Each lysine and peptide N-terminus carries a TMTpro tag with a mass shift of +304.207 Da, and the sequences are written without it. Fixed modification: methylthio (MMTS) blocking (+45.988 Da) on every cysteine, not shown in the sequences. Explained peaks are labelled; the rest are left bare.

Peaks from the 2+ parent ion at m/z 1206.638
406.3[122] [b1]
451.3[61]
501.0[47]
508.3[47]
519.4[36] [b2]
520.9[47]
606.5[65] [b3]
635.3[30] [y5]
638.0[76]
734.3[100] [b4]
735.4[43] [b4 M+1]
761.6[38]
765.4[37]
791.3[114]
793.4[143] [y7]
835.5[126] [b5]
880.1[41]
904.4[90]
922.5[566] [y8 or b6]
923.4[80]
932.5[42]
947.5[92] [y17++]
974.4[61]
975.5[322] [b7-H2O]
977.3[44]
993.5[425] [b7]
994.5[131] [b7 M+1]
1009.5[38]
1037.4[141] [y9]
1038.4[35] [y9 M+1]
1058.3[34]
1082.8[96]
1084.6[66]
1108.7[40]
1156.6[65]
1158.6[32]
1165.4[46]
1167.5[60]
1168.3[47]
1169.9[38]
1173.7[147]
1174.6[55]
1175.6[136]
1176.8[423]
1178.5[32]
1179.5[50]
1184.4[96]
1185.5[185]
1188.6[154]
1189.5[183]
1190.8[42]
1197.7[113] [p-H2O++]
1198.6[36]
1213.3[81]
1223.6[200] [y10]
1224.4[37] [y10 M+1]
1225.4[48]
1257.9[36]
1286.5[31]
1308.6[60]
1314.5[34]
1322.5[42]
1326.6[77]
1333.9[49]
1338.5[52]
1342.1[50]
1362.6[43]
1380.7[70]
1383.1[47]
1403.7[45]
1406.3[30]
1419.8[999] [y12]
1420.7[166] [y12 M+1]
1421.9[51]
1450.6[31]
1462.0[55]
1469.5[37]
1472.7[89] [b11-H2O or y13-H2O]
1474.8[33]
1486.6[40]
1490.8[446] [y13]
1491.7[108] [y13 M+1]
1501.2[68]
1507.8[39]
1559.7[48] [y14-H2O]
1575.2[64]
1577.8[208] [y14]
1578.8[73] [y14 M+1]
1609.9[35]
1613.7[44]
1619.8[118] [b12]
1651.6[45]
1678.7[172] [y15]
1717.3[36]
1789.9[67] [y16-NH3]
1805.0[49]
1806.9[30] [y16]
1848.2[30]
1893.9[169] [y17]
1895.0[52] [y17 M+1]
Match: TISQTSAPVWDESASFLIR 99%
Mods: only the fixed ones
Elemental formula: C102[13C]7H171N25[15N]2O34
Monoisotopic mass: 2411.2657 Da
Matched intensity: 56%
Cleavages seen: 11 of 18
Protein: Extended synaptotagmin-1 (ESYT1, Q9BSJ8)
Location: 836-854
Taxon: Homo sapiens

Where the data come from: In terms of species, the sample is from Homo sapiens. Conditions of this sample: strain: neuroblastoma cell line expressing inducible ALK-BirA*; material: cells; extract: streptavidin pull-down of biotinylated proteins. Digested with trypsin. Mass spectrometer: Orbitrap Fusion Lumos. Fragmentation method: CID. Fragment masses are of low resolution, good to about 0.5 m/z.